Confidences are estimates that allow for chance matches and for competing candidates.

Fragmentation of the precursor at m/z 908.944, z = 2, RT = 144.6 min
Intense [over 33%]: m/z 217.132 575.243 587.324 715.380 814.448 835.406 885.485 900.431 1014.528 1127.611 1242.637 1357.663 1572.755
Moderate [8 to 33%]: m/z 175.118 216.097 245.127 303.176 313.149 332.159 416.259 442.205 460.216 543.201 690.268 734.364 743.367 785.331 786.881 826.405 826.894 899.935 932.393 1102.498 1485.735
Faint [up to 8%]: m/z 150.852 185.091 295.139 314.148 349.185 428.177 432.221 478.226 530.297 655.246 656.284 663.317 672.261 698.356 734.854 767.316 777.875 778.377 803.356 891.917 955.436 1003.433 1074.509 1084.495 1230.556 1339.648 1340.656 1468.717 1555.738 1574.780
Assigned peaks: 175.12: y(1); 303.18: y(2); 416.26: y(3); 530.30: y(4); 587.32: y(5); 715.38: y(6); 814.45: y(7); 885.49: y(8); 1014.53: y(9); 1127.61: y(10); 1242.64: y(11); 1357.66: y(12); 743.37: y(13) 2+; 1572.76: y(14); 786.88: y(14) 2+; 835.41: y(15) 2+; 245.13: b(2); 332.16: b(3); 460.22: b(4); 575.24: b(5); 690.27: b(6); 803.36: b(7); 932.39: b(8); 1003.43: b(9); 1102.50: b(10); 1230.56: b(11); 698.36: y(6)-NH3; 1339.65: y(12)-H2O; 734.36: y(13)-H2O 2+; 734.85: y(13)-NH3 2+; 1555.74: y(14)-NH3; 777.88: y(14)-H2O 2+; 826.41: y(15)-H2O 2+; 826.89: y(15)-NH3 2+; 314.15: b(3)-H2O; 442.21: b(4)-H2O; 672.26: b(6)-H2O; 1084.50: b(10)-H2O; 217.13: a(2); 432.22: a(4); 1074.51: a(10); 899.94: p-H2O 2+; 900.43: p-NH3 2+; 185.09: internal PS; 216.10: internal SQ; 295.14: internal PSQ-H2O; 313.15: internal PSQ; 428.18: internal PSQN[Deamidated]; 543.20: internal PSQN[Deamidated]D; 656.28: internal PSQN[Deamidated]DL; 778.38: y(14)-H2O 2+ iso1; 1340.66: y(12)-H2O iso1
Candidate sequences: {"FPSQN[Deamidated]DLEAVQGNIQR": "99%"}
Mods: deamidation on N5 | Formula: C77H121N23O28 | Monoisotopic mass: 1815.8751 Da | Matched intensity: 94% | Observed mass: 1815.873 Da | Residues whose order the peaks leave open: none

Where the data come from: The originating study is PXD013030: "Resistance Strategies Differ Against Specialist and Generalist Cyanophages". The protein sample was treated with trypsin for digestion. Note that the data were acquired on Q Exactive with HCD fragmentation.